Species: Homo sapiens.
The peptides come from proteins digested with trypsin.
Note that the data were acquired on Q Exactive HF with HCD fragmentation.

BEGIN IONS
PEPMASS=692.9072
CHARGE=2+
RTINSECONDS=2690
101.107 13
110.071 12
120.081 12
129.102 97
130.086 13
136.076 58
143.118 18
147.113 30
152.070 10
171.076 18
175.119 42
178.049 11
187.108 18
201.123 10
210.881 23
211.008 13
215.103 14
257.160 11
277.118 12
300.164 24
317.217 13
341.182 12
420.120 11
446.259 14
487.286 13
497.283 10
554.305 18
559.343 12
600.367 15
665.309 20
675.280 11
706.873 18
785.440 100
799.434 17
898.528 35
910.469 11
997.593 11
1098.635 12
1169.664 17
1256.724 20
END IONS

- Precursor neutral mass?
  A neutral mass of 1383.800 Da follows from (m/z − 1.00728) × 2.

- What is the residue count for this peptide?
  Length: 13 residues.

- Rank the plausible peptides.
  KSATVIPEIEGIK - near certain, 99%

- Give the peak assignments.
  a1 (101.107) | y1-18 (129.102) | y1-17 (130.086) | y1 (147.113) | y3 (317.217) | y4 (446.259) | b5 (487.286) | b11-18^2 (554.305) | y5 (559.343) | b6 (600.367) | y7 (785.440) | y8 (898.528) | y9 (997.593) | y10 (1098.635) | y11 (1169.664)

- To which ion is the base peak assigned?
  m/z 785.440 represents y7, namely the last 7 residues (PEIEGIK), charge 1+.

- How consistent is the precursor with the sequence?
  With a calculated m/z of 692.9059, the error comes to +1.8 ppm.

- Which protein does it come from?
  Versican core protein (VCAN, P13611), residues 2698 to 2710.

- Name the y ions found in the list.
  y1, y3, y4, y5, y7, y8, y9, y10 and y11.